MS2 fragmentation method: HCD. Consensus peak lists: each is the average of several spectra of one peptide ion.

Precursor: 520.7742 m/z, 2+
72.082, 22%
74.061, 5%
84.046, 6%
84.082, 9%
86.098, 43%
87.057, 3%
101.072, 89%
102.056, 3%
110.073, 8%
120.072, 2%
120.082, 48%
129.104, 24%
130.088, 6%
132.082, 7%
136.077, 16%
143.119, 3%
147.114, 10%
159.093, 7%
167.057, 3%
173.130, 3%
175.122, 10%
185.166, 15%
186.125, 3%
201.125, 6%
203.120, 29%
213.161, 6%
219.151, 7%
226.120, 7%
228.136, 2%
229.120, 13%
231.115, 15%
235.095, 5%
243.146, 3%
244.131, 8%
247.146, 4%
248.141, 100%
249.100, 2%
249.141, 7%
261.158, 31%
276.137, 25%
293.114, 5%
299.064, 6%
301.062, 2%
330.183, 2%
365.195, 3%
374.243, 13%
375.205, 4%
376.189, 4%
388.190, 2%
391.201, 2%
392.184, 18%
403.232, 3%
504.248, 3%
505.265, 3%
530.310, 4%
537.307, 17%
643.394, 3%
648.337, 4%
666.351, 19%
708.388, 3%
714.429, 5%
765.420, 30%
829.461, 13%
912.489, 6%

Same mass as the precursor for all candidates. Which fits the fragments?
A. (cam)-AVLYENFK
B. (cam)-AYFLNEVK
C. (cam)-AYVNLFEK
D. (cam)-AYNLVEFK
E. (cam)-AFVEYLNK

E: (cam)-AFVEYLNK. How many b and y ions does each candidate match? 3 for A, 4 for B, 5 for C, 3 for D and 10 for E.

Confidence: 0.99
Annotated peaks: a(2) at 248.141, a(1) at 101.072, imm F at 120.082, imm L/I at 86.098, y(2) at 261.158, y(6) at 765.420, b(2) at 276.137, y(1)-H2O at 129.104, imm V at 72.082, y(5) at 666.351, int. VEY at 392.184, y(4) at 537.307, imm Y at 136.077, int. VE at 229.120, y(3) at 374.243, y(1) at 147.114, imm K-NH3 at 84.082, y(2)-NH3 at 244.131, a(2) isotope at 249.141, int. FV-CO at 219.151, y(7) at 912.489, y(1)-NH3 at 130.088, imm E-H2O at 84.046, int. VE-CO at 201.125, int. EY at 293.114, int. FVE at 376.189, int. FV at 247.146, y(5)-H2O at 648.337, b(3) at 375.205, imm E at 102.056, y(2)-H2O at 243.146, b(4) at 504.248, int. VEYL at 505.265, imm N at 87.057, int. LN at 228.136, int. YLN at 391.201